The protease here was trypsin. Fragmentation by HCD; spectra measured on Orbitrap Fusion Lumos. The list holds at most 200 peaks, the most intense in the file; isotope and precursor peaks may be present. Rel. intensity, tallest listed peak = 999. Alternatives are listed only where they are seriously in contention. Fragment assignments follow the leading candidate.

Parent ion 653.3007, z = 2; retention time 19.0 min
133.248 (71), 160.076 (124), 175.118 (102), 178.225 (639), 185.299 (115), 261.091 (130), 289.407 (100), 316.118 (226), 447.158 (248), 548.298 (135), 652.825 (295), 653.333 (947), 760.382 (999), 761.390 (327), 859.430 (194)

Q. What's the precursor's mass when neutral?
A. Computed: 1304.587 Da. Method: (m/z − 1.00728) × 2.

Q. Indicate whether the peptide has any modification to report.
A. No reportable modification.

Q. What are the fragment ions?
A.
175.12 y1
261.09 int. EM
316.12 b3
447.16 b4
548.30 y4
760.38 y6
761.39 y6+i
859.43 y7

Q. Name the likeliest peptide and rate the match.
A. ADEMVPDMNKR, 0.99

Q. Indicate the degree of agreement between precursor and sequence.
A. m/z calculated: 653.2999. Resulting error: +1.2 ppm.